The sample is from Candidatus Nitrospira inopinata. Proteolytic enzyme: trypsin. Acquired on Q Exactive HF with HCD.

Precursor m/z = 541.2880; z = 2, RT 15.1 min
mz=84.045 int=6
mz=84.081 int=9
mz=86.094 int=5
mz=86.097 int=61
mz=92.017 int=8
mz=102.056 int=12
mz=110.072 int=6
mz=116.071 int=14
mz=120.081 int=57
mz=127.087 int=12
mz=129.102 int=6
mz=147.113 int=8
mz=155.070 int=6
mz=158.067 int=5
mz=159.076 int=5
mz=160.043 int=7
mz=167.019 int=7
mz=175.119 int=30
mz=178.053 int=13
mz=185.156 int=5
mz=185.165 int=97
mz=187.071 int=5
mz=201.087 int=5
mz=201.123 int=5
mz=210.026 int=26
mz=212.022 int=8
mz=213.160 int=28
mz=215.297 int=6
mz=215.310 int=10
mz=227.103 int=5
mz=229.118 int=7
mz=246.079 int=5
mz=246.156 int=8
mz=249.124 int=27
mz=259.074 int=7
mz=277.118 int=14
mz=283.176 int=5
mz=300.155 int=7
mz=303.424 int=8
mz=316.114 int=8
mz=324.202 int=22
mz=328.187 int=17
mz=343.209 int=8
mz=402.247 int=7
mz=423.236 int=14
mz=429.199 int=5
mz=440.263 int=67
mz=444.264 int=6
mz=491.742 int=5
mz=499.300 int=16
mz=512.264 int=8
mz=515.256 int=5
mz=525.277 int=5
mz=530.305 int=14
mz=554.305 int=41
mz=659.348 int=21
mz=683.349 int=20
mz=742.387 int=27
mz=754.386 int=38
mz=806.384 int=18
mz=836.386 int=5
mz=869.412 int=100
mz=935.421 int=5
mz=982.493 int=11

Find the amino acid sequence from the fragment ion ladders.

The precursor sits at m/z 541.2880 with charge 2+, so the neutral mass is 1080.561 Da.

y series, read from the C-terminus, starting from water plus a proton (19.018):
y1 175.119: +156.101 = R
y2 246.156: +71.037 = A
y3 343.209: +97.053 = P
y4 440.263: +97.054 = P
y5 554.305: +114.042 = N
y6 683.349: +129.044 = E
y7 754.386: +71.037 = A
y8 869.412: +115.026 = D
y9 982.493: +113.081 = L/I
Delta (MH+ - last y): 99.08 = V

For the b series, read from the N-terminus and start from a proton (1.007):
b2 213.160: +212.153 = a gap that fits L/I + V (order open)
b3 328.187: +115.027 = D

With a calculated mass of 1080.556 Da, VLDAENPPAR is the matched peptide. Note that the steps do not separate L from I.

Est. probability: 99%
Assignments:
84.045 imm(E-H2O)
86.097 imm(L/I)
102.056 imm(E)
159.076 int(DA-CO)
175.119 y1
185.165 a2
187.071 int(DA)
201.087 int(AE)
201.123 int(LD-CO)
213.160 b2
229.118 int(LD)
246.156 y2
300.155 int(LDA)
316.114 int(DAE)
328.187 b3
343.209 y3
423.236 y4-NH3
429.199 int(LDAE)
440.263 y4
554.305 y5
683.349 y6
754.386 y7
869.412 y8
982.493 y9